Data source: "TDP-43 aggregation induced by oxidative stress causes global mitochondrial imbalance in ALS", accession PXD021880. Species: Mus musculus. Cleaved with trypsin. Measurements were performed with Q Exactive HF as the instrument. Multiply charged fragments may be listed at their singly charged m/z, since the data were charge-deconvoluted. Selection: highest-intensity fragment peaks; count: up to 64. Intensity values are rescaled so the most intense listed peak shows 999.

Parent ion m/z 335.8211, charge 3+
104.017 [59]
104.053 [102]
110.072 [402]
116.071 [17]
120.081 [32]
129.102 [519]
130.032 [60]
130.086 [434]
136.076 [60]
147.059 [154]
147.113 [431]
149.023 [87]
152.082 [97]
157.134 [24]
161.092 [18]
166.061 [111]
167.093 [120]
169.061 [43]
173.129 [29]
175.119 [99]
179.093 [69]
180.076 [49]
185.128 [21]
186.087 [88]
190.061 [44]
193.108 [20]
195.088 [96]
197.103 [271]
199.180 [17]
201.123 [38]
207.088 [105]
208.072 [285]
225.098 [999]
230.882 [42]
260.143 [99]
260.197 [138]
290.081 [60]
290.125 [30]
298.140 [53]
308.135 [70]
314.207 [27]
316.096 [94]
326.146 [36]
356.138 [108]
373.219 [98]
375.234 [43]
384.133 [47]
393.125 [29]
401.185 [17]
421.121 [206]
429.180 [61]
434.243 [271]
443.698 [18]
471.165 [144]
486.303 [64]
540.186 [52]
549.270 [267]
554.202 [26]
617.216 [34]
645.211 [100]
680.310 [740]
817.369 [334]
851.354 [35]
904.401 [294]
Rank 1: TSHMDC(+71.04)IK
ID confidence: high
Could also be: n/a
Mods: propionamide on C6
Monoisotopic mass: 1004.4419 Da
Precursor error: -0.5 ppm
Cleavages seen: 7 of 7
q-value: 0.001
Source protein: Serotransferrin (TF, Q29443)
Location: 61-68
Species: Bos taurus
Measured neutral mass: 1004.441 Da
Residues whose order the peaks leave open: none
Labelled peaks:
104.05 → Imm-M
110.07 → Imm-H
129.10 → y1-H2O
130.09 → y1-NH3
147.11 → y1
161.09 → a2
197.10 → internal SH-CO
207.09 → internal SH-H2O
225.10 → internal SH
260.20 → y2
290.08 → internal DC(+71.04)
308.14 → b3-H2O
326.15 → b3
356.14 → internal SHM
384.13 → internal HMD
421.12 → internal MDC(+71.04)
434.24 → y3
443.70 → y7-H2O++
471.17 → internal SHMD
549.27 → y4
554.20 → b5-H2O
680.31 → y5
817.37 → y6
904.40 → y7